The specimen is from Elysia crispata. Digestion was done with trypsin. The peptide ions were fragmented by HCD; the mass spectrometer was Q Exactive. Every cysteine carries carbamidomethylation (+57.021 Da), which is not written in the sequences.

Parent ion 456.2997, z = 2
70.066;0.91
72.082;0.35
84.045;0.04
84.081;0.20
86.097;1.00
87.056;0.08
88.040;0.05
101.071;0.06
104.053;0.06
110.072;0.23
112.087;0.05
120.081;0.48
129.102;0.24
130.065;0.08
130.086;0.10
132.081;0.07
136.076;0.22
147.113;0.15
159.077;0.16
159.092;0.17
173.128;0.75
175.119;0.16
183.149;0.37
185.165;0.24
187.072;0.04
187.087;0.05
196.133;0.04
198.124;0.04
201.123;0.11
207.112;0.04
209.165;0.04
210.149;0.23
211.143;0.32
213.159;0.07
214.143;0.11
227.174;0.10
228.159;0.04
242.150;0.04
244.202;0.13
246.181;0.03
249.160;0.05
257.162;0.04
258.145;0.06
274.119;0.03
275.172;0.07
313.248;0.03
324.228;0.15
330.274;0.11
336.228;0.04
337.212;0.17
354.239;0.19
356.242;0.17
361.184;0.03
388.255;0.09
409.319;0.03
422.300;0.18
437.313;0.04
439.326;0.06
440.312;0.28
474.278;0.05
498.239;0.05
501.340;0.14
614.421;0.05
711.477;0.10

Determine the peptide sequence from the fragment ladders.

The precursor m/z of 456.2997 at charge 2+ translates to a neutral mass of 910.585 Da.

Start at 19.018 (water plus a proton) and follow the y series from the C-terminus:
y1 147.113: +128.095 = K
y2 275.172: +128.059 = Q
y3 388.255: +113.083 = L/I
y4 501.340: +113.085 = L/I
y5 614.421: +113.081 = L/I
y6 711.477: +97.056 = P
Going from the last y ion to the whole peptide (MH+): 200.12 = maybe L/I + S, or T + V; order not shown

So far the sequence reads [200.12 Da]PLLLQK, with masses in place of the unread parts. Any L could be I.

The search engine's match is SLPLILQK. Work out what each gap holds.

200.12 Da is SL, whose residues add up to 200.116.
The whole peptide comes to 910.585 Da, against 910.585 measured.

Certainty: near certain
Peak assignments:
* 70.066 = immonium P
* 84.045 = immonium Q-NH3
* 84.081 = immonium K-NH3
* 86.097 = immonium L/I
* 101.071 = immonium Q
* 129.102 = y1-H2O
* 130.086 = y1-NH3
* 147.113 = y1
* 173.128 = a2
* 201.123 = b2
* 257.162 = y2-H2O
* 258.145 = y2-NH3
* 275.172 = y2
* 324.228 = int(LPL)
* 356.242 = y6++
* 388.255 = y3
* 437.313 = int(LPLI)
* 501.340 = y4
* 614.421 = y5
* 711.477 = y6